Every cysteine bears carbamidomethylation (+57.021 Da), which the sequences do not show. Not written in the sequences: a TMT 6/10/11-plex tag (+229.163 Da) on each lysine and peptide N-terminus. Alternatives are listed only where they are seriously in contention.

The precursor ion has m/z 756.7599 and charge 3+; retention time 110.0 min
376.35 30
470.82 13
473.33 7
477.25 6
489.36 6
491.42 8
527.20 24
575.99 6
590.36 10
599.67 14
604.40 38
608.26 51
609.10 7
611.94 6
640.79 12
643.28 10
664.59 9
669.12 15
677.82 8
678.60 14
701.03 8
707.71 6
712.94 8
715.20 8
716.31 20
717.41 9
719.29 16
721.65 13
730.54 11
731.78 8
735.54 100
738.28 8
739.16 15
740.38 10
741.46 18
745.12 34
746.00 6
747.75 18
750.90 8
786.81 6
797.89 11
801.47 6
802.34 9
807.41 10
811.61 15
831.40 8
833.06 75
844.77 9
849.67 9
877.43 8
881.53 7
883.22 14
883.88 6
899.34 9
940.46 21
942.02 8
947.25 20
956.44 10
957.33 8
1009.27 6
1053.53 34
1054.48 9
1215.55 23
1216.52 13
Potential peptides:
  GPASTPAELPWTNIDLK (confidence 99%)
Chemical formula: C98[13C]8H168N22[15N]2O30
Monoisotopic mass: 2267.2567 Da
Precursor mass error: +0.5 ppm
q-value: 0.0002
Taxon: Mus musculus
Fragment ions:
833.06 → b14++
608.26 → y8++
604.40 → y3
1053.53 → b9
376.35 → y1
527.20 → b9++
1215.55 → y8
940.46 → b8
947.25 → b16++
719.29 → b12++
669.12 → b11++
811.61 → b7
470.82 → b8++
1216.52 → y8 M+1
643.28 → b5
1054.48 → b9 M+1
831.40 → y5
750.90 → p-H2O+++
881.53 → b15-H2O++
575.99 → b10++
489.36 → y2

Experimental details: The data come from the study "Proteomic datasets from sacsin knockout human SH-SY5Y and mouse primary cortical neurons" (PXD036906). Sampled organism(s): Mus musculus. Cleavage enzyme: trypsin. Fragmentation method: CID. Fragments were measured at unit resolution, so match them within 0.5 m/z.